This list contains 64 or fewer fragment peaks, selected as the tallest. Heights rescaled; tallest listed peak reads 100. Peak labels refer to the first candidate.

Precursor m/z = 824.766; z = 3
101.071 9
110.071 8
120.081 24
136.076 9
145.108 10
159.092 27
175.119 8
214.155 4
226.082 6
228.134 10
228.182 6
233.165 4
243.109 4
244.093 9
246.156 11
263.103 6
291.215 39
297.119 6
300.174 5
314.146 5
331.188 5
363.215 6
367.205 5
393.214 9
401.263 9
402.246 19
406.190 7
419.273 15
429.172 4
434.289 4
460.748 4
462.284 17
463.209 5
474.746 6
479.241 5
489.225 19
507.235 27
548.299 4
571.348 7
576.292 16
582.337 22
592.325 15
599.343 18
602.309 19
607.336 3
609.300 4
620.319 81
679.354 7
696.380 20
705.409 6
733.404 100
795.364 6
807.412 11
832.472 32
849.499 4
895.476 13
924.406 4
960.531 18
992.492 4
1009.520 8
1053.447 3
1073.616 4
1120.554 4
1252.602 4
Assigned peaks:
  291.215 y1
  419.273 y2
  582.337 y3
  696.380 y4
  895.476 y6
  1009.520 y7
  1252.602 y9
  246.156 b1
  406.190 b2
  507.235 b3
  620.319 b4
  733.404 b5
  832.472 b6
  960.531 b7
  1073.616 b8
  401.263 y2-H2O
  402.246 y2-NH3
  679.354 y4-NH3
  807.412 y5-NH3
  992.492 y7-NH3
  1120.554 y8-NH3
  489.225 b3-H2O
  602.309 b4-H2O
  479.241 a3
  592.325 a4
  705.409 a5
  228.134 internal VQ
  243.109 internal QN
  244.093 internal DQ
  263.103 internal FD
  314.146 internal QNA
  429.172 internal DQNA
  101.071 imm Q
  120.081 imm F
  136.076 imm Y
  145.108 tag ion
Candidates:
1. [iTRAQ4plex]-TC[Carbamidomethyl]TLLVQLFDQNAQNYQK[iTRAQ4plex] (confident, 99%)
Molecular formula: C103[13C]6H174N28[15N]2O33S
Theoretical neutral mass: 2471.2722 Da
Matched intensity: 75%
From protein: Ran-binding protein 17 (Ranbp17, Q99NF8)
Species: Mus musculus
Precursor neutral mass: 2471.276 Da

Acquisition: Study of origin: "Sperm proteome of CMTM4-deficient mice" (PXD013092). The sample was sourced from Mus musculus. The sample was digested using trypsin. The peptides were measured on Q Exactive.